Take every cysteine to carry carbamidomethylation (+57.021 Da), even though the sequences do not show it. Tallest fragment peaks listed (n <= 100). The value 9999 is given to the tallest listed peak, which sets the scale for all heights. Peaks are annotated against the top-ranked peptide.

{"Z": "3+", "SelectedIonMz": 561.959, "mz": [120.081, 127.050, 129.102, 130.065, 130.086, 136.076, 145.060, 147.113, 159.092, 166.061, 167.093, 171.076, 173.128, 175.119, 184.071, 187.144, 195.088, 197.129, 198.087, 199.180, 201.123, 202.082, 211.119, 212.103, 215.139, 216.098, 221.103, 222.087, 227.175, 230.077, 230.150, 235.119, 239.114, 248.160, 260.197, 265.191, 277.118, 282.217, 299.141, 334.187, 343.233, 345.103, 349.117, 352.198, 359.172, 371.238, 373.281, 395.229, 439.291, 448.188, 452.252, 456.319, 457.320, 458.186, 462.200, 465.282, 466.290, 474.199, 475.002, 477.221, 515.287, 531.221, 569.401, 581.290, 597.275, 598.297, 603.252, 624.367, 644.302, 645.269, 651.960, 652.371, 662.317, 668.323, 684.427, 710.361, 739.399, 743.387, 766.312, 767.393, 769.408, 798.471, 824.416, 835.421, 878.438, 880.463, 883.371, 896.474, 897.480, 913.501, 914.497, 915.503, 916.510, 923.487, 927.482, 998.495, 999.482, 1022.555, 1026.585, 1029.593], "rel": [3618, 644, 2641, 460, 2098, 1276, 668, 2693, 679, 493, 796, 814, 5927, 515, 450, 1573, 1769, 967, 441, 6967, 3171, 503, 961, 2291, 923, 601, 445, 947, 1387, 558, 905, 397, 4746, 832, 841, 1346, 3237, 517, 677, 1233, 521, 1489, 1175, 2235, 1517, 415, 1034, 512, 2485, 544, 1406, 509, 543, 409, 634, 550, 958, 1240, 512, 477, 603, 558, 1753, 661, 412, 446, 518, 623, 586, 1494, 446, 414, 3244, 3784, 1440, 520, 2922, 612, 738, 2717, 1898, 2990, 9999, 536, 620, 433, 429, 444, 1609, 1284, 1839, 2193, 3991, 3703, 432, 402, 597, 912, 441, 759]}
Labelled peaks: 147.11 = y1, 248.16 = y2, 395.23 = y3, 452.25 = y4, 581.29 = y5, 668.32 = y6, 767.39 = y7, 824.42 = y8, 923.49 = y9, 1022.56 = y10, 201.12 = b2, 515.29 = b5, 662.32 = b6, 129.10 = y1-H2O, 130.09 = y1-NH3, 230.15 = y2-H2O, 644.30 = b6-H2O, 173.13 = a2, 349.12 = int(SNM(ox)), 448.19 = int(SNM(ox)V), 462.20 = int(ISNM(ox)), 120.08 = imm. F
Shortlist:
1) SLISNM(ox)VVGVSEGFTK (confidence 99%)
Modified residues: oxidation on M6; Chemical formula: C73H122N18O25S; Calculated monoisotopic mass: 1682.8549 Da; Organism: Flavobacterium johnsoniae; Neutral mass: 1682.855 Da; Order not fixed by the main ion series: S1-L2, I3-N5

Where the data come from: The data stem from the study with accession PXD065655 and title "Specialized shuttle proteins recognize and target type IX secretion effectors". Sample species: Flavobacterium johnsoniae. Sample details: strain: CJ1827 (streptomycin-resistant derivative of ATCC 17061); material: cell lysate; medium: Casitone Yeast Extract (CYE); extract: anti-GFP co-immunoprecipitation after DSSO cross-linking. Proteins were digested with trypsin. Acquisition instrument: Q Exactive Plus. These are deconvoluted peaks, so an ion of higher charge, the precursor included, can appear at its 1+ m/z.